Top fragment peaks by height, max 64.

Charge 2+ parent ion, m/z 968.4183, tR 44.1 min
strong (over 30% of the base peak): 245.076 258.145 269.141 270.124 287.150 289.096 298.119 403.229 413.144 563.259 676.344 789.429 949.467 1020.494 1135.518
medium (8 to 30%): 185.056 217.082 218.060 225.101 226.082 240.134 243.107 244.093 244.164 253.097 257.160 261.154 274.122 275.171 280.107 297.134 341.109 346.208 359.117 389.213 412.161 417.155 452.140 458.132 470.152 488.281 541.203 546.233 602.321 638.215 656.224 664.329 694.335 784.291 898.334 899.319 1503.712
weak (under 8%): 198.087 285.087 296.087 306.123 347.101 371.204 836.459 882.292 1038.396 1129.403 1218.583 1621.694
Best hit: QWDENQDAC(+57.02)LLC(+57.02)GAQK, probability 99%
Theoretical neutral mass: 1934.8251 Da
Residues whose order the peaks leave open: Q1-W2, D3-Q6, Q15-K16
Peaks accounted for:
- int. DE-28, 217.08
- int. C(+57.02)G, 218.06
- int. EN-18, 226.08
- int. NQ, 243.11
- int. EN, 244.09
- int. DE, 245.08
- y2-18, 257.16
- y2-17, 258.15
- int. C(+57.02)L, 274.12
- y2, 275.17
- a2, 287.15
- int. C(+57.02)GA, 289.10
- b2-18, 297.13
- b2-17, 298.12
- int. DEN-18, 341.11
- y3, 346.21
- int. DAC(+57.02), 347.10
- int. DEN, 359.12
- y4, 403.23
- b3-18, 412.16
- b3-17, 413.14
- int. C(+57.02)GAQ, 417.16
- b4-18, 541.20
- y5-17, 546.23
- y5, 563.26
- b5-17, 656.22
- y6, 676.34
- b6-17, 784.29
- y7, 789.43
- b7-18, 898.33
- b7-17, 899.32
- y8, 949.47
- y9, 1020.49
- b9-18, 1129.40
- y10, 1135.52
- y14, 1621.69

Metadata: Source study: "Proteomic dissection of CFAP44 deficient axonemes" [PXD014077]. The sample was sourced from Leishmania mexicana MHOM/GT/2001/U1103. Conditions of this sample: strain: MHOM/GT/2001/U1103 Cas9 T7; material: flagellar skeletons (axonemes) of promastigotes; genotype: parental (Cas9 T7); extract: detergent- and salt-insoluble flagellar skeleton fraction. Digestion of the proteins employed trypsin. Note that the data were acquired on Q Exactive with HCD fragmentation.